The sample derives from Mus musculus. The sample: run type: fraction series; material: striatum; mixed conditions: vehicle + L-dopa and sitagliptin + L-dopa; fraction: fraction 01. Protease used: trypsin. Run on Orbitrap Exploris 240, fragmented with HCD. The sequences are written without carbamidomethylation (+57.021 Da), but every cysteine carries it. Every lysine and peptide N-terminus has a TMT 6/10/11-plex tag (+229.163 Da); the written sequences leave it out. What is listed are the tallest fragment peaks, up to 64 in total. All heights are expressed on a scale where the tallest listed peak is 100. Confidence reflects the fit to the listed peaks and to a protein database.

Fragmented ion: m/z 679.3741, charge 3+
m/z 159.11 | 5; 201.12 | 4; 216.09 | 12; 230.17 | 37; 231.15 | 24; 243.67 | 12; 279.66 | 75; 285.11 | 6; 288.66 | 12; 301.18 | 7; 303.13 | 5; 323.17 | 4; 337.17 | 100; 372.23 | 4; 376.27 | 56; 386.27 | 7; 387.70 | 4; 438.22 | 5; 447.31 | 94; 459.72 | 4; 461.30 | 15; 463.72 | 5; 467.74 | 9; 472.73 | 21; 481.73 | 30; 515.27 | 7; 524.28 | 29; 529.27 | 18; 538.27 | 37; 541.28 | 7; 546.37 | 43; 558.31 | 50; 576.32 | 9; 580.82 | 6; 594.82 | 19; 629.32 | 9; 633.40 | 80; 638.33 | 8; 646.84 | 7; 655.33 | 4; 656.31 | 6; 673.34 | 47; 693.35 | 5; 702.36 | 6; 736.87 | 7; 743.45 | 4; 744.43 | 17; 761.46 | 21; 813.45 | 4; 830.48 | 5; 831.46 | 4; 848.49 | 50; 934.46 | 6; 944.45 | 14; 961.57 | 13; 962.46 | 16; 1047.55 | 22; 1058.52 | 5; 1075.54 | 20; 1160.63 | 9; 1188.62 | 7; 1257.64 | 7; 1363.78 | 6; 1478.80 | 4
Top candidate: RGN(+0.98)N(+0.98)TTSLLSQSVAK (prob. 0.98)
Mods: deamidation on N3 and deamidation on N4
Chemical formula: C80[13C]8H152N22[15N]2O30
Calculated mass: 2035.1315 Da
Share of listed intensity explained: 87%
Cleavages seen: 13 of 14
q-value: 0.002
Protein's organism: Mus musculus
Interpreted peaks: 376.27 = y1 | 447.31 = y2 | 546.37 = y3 | 633.40 = y4 | 761.46 = y5 | 848.49 = y6 | 961.57 = y7 | 1363.78 = y11 | 1478.80 = y12 | 386.27 = b1 | 558.31 = b3 | 279.66 = b3++ | 673.34 = b4 | 337.17 = b4++ | 387.70 = b5++ | 438.22 = b6++ | 962.46 = b7 | 481.73 = b7++ | 1075.54 = b8 | 538.27 = b8++ | 1188.62 = b9 | 594.82 = b9++ | 638.33 = b10++ | 702.36 = b11++ | 743.45 = y5-H2O | 744.43 = y5-NH3 | 372.23 = y5-H2O++ | 830.48 = y6-H2O | 831.46 = y6-NH3 | 541.28 = b3-NH3 | 655.33 = b4-H2O | 656.31 = b4-NH3 | 944.45 = b7-H2O | 472.73 = b7-H2O++ | 1058.52 = b8-NH3 | 529.27 = b8-H2O++ | 1257.64 = b10-H2O | 629.32 = b10-H2O++ | 693.35 = b11-H2O++ | 736.87 = b12-H2O++ | 934.46 = a7 | 1047.55 = a8 | 1160.63 = a9 | 201.12 = int SL | 216.09 = int SQ | 285.11 = int SQS-H2O | 303.13 = int SQS | 230.17 = intact tag